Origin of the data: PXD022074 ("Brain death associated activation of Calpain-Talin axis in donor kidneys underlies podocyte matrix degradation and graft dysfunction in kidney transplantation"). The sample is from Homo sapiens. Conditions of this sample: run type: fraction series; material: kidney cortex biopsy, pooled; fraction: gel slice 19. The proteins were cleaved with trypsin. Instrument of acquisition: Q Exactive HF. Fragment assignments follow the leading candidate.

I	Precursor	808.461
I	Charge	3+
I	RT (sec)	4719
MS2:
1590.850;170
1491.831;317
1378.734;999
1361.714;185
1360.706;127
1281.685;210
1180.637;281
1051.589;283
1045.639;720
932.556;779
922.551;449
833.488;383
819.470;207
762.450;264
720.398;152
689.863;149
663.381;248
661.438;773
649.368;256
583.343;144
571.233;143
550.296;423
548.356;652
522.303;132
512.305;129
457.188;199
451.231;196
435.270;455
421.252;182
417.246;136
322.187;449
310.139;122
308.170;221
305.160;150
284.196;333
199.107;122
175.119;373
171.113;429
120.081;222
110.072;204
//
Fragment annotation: H immonium 110.072, F immonium 120.081, b2+ 171.113, y1+ 175.119, internal PT 199.107, b3+ 284.196, y2-NH3+ 305.160, internal AHV 308.170, y2+ 322.187, b8++ 417.246, internal LAHV 421.252, y3+ 435.270, internal ELAH 451.231, b5+ 512.305, y4+ 548.356, internal PTEEN 571.233, y5+ 661.438, b8+ 833.488, y7+ 922.551, b9+ 932.556, b10+ 1045.639, y8+ 1051.589, y9+ 1180.637, y10+ 1281.685, y11-NH3+ 1361.714, y11+ 1378.734, y12+ 1491.831
Peptide call: IGIVELAHVLPTEENFLLLFR
ID confidence: 99%
PTMs: none; Calculated mass: 2422.3624 Da; Intensity explained: 79%; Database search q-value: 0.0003